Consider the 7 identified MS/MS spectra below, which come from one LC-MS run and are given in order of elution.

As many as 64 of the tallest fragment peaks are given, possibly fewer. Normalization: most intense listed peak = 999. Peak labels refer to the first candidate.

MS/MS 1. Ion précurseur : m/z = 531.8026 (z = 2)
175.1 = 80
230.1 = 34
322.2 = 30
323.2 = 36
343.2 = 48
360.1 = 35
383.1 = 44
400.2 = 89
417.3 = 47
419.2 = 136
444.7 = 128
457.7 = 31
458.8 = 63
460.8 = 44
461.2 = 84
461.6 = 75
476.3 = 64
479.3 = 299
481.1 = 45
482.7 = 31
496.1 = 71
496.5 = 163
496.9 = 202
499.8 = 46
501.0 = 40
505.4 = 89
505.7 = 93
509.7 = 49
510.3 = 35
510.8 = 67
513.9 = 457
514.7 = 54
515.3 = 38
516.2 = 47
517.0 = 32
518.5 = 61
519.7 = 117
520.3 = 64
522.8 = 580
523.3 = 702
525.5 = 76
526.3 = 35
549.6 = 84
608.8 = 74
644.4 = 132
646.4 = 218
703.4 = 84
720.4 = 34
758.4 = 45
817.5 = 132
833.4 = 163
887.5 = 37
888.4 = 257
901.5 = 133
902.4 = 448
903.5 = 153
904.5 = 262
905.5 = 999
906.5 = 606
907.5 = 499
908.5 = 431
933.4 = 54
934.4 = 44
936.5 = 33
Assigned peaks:
precursor-H2O²⁺: 522.8
b7: 888.4
b4: 646.4
b1: 419.2
y7: 644.4
b6: 817.5
y4-NH3: 400.2
a3: 505.4
b5: 703.4
y1: 175.1
b2: 476.3
y3-NH3: 343.2
y4: 417.3
b3-NH3: 516.2
b3-H2O: 515.3
y3: 360.1
Rank 1: [TMTpro]-NGGIGNAR, very high, 99%
Mass error: +0.4 ppm
Neutral mass: 1061.591 Da
Order taken from the database: G3-I4

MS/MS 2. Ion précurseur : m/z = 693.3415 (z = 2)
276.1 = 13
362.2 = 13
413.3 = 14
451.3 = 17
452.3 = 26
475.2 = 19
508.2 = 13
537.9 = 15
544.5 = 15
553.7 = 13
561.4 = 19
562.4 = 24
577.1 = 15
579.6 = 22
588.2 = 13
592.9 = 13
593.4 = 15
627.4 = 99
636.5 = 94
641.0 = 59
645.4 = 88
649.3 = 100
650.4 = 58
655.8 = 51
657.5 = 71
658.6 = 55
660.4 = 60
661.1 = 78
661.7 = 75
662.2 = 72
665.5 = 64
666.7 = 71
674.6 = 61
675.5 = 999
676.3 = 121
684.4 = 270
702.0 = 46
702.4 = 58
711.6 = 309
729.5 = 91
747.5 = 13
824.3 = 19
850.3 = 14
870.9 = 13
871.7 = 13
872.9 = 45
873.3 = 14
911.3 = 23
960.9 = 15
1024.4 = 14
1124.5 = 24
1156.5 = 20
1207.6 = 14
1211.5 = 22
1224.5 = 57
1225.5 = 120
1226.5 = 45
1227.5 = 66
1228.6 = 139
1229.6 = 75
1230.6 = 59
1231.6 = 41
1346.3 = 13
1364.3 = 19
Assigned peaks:
precursor-H2O²⁺: 684.4
b4: 649.3
b3: 562.4
b9: 1124.5
y9: 911.3
b10: 1211.5
Rank 1: [TMTpro]-GLSSC[Carbamidomethyl]SGGNSR, high, 90%
Mass error: -0.4 ppm
Neutral mass: 1384.668 Da
Order taken from the database: G1-L2, C5-N9

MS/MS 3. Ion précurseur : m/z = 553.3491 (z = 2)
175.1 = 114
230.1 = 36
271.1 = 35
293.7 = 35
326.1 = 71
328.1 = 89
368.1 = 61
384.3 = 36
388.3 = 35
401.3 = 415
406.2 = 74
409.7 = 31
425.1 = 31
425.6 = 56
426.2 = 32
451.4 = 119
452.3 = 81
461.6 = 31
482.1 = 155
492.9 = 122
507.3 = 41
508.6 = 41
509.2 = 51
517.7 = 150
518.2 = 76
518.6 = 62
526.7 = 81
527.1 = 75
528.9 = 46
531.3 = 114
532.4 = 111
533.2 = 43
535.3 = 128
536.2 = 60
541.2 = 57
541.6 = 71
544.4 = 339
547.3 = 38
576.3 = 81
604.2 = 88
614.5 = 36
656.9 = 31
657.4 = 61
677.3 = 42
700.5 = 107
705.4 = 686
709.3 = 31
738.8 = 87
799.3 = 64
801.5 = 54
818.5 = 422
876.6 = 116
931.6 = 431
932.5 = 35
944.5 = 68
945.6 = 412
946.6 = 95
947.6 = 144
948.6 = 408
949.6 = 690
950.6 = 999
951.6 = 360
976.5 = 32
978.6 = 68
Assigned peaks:
b4: 705.4
b6: 931.6
b5: 818.5
y3: 401.3
precursor-H2O²⁺: 544.4
y1: 175.1
y6: 700.5
b3: 576.3
b1: 406.2
y3-NH3: 384.3
y2-NH3: 271.1
b6 13C: 932.5
Rank 1: [TMTpro]-TGLELIR, high, 90%
Mass error: +0.8 ppm
Neutral mass: 1104.684 Da
Order taken from the database: G2-L3

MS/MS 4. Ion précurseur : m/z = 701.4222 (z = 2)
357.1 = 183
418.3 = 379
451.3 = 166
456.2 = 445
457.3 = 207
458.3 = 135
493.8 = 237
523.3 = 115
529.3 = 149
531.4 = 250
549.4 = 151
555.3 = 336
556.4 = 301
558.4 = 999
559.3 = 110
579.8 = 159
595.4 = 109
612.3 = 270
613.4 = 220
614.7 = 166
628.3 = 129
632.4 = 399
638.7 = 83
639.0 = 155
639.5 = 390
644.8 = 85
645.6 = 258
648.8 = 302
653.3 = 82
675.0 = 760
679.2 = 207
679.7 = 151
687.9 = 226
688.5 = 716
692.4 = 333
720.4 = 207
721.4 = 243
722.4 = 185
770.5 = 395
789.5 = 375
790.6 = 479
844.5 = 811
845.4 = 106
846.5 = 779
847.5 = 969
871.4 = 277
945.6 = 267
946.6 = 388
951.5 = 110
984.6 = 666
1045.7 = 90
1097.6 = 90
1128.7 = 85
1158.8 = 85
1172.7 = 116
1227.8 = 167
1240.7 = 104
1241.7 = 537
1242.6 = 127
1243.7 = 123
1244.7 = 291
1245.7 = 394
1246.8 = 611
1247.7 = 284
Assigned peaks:
y6: 558.4
b5: 844.5
y10: 984.6
b3: 632.4
y8: 770.5
b1: 418.3
precursor-H2O²⁺: 692.4
y9: 871.4
b2: 531.4
b10: 1227.8
y6 13C: 559.3
b5 13C: 845.4
b9: 1128.7
Rank 1: [TMTpro]-LLTPDAAAAVR, very high, 99%
Mass error: -1.0 ppm
Neutral mass: 1400.830 Da
Order taken from the database: P4-D5

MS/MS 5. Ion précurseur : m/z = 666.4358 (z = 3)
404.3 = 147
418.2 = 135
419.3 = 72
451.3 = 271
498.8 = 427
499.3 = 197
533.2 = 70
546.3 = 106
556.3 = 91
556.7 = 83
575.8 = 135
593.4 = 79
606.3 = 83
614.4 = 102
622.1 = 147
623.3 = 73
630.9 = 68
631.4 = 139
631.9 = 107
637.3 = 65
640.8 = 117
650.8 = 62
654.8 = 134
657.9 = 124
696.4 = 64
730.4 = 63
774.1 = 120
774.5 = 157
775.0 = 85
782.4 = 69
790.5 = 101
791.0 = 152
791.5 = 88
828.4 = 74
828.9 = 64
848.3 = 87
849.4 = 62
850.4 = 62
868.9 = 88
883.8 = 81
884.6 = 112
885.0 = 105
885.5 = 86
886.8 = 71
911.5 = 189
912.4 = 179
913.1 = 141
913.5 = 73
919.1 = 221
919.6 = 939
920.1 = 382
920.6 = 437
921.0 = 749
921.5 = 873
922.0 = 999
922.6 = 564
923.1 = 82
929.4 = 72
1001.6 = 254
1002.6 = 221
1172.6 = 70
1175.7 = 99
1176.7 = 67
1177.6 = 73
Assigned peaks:
y3²⁺: 498.8
y1: 451.3
b7: 1001.6
b9²⁺: 774.5
a3: 631.4
b1: 418.2
b2: 546.3
y9²⁺: 790.5
y4²⁺: 556.3
y5²⁺: 606.3
y2: 883.8
b4: 730.4
Rank 1: [TMTpro]-IQIAGVDIK[TMTpro]K[TMTpro], high, 90%
Mass error: -0.5 ppm
Neutral mass: 1996.286 Da
Order taken from the database: I3-A4

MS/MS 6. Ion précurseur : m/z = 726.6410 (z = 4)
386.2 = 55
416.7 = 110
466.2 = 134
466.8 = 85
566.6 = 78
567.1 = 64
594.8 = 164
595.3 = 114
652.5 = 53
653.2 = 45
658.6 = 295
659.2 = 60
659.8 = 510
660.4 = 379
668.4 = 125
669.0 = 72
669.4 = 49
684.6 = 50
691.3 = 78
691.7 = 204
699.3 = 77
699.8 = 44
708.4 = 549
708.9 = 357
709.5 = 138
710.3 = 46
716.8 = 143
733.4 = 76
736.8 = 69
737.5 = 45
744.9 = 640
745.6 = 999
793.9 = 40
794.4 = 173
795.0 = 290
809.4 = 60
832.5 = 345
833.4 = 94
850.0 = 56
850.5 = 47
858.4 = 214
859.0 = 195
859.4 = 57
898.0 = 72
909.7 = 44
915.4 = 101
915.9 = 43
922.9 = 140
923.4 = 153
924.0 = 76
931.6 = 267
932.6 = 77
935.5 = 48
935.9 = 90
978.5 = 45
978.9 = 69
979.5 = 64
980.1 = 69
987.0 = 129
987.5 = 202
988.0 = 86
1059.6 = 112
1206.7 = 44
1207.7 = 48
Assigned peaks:
y14²⁺: 744.9
y12²⁺: 659.8
b5: 832.5
y18³⁺: 658.6
b6: 931.6
y16²⁺: 858.4
y19³⁺: 691.7
y15²⁺: 794.4
y17²⁺: 923.4
y13²⁺: 716.8
y18²⁺: 987.0
b7: 1059.6
b5 13C: 833.4
b6 13C: 932.6
b4: 733.4
Rank 1: [TMTpro]-LADEVVQEQVGLPGAEDPEHVVLR, high, 90%
Mass error: -0.4 ppm
Neutral mass: 2902.535 Da
Order taken from the database: L1-E4, P13-R24

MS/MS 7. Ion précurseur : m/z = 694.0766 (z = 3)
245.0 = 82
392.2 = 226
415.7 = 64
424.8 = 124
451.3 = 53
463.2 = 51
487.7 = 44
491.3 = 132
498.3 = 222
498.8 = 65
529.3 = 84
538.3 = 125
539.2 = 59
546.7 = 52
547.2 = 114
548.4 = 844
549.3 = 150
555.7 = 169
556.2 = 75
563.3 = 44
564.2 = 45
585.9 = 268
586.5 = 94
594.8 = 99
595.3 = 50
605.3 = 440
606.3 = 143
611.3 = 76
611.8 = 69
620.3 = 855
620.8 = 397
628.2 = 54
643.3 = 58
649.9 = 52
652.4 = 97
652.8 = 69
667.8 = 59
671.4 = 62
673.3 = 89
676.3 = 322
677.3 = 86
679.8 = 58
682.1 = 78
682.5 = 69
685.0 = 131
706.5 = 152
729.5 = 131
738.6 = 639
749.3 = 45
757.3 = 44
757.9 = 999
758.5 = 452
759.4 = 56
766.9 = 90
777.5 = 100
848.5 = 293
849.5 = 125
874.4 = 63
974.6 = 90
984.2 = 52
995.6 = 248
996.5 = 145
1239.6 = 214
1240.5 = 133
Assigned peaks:
b13-H2O²⁺: 757.9
y2: 548.4
b12²⁺: 738.6
y3: 605.3
b9-H2O²⁺: 585.9
a1: 392.2
y4: 706.5
y2 13C: 549.3
y3 13C: 606.3
b2: 491.3
b12-H2O²⁺: 729.5
b8²⁺: 538.3
y5: 777.5
b9²⁺: 594.8
b10²⁺: 652.4
b7: 974.6
b13²⁺: 766.9
b4-H2O: 673.3
b8-H2O²⁺: 529.3
y6-H2O: 874.4
y1: 451.3
a2: 463.2
Rank 1: [TMTpro]-DAVTLGLTLDATGPK[TMTpro], very high, 99%
Mass error: +0.3 ppm
Neutral mass: 2079.208 Da
Order taken from the database: D1-A2, V3-L7

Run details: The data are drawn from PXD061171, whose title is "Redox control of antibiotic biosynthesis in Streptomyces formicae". The sample analysed here came from Streptomyces formicae. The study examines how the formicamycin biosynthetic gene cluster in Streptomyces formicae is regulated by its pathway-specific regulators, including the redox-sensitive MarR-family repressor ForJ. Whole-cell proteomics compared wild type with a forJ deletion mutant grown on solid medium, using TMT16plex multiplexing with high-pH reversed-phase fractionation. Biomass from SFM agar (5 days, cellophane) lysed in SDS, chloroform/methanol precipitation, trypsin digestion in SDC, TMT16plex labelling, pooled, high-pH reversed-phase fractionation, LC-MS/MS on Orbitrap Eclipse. Experimental condition: material: whole-cell biomass; medium: SFM agar; time: 5 days growth. Protein digestion was performed with trypsin. MS2 spectra: CID, acquired on Orbitrap Eclipse. Expect fragment mass errors of up to 0.5 m/z.